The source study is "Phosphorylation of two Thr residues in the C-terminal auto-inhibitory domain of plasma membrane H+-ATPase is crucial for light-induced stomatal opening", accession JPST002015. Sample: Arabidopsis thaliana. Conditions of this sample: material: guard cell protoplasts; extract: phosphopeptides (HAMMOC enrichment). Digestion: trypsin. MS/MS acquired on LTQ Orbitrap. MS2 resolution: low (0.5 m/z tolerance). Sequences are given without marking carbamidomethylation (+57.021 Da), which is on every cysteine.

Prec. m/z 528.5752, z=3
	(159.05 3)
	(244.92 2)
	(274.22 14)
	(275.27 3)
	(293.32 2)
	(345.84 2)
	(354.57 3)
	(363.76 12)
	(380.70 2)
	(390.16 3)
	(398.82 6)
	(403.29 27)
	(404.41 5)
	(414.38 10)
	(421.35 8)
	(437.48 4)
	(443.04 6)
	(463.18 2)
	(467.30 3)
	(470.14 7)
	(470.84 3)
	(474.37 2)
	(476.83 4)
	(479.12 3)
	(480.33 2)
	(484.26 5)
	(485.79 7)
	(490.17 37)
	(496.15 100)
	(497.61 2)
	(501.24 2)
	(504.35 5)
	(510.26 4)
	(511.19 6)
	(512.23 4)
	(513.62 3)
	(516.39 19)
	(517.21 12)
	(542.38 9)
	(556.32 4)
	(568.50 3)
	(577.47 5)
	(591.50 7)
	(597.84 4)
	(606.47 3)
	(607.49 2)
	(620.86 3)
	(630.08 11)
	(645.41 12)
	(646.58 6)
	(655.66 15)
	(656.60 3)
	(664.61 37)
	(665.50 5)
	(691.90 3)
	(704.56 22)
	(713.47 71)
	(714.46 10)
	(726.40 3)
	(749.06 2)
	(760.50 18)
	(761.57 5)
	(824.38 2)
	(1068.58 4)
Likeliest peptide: SAS[Phospho]FHTLDELEVR (90%) or SASFHT[Phospho]LDELEVR (5%)
Positional isomers that this scan does not fully resolve.
Modifications: phosphorylation on S3
Molecular formula: C65H103N18O26P
Precursor mass error: +0.6 ppm
Share of listed intensity explained: 71%
Backbone bonds with an ion: 10 of 12
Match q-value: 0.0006
Measured neutral mass: 1582.704 Da
Order not fixed by the main ion series: H5-T6, V12-R13
Identified fragments (first sequence):
y2 +VR: 274.22
y3 +E: 403.29
y4 +L: 516.39
y5 +E: 645.41
y6 +D: 760.50
y6(2+): 380.70
y7(2+) +L: 437.48
y9(2+) +HT: 556.32
y10(2+) +F: 630.08
y11(2+) +S[Phospho]: 713.47
y12(2+) +A: 749.06
b2 +SA: 159.05
b7: 824.38
b9 +DE: 1068.58
b10(2+) +L: 591.50
b11(2+) +E: 655.66
y10-18(3+): 414.38
y11-98(2+): 664.61
y11-18(2+): 704.56
b7-98: 726.40
b7-98(2+): 363.76
b8-98(2+): 421.35
b9-98(2+): 485.79
b10-98(2+): 542.38
prec-98(3+): 496.15
y3 iso1: 404.41
y5 iso1: 646.58
y6 iso1: 761.57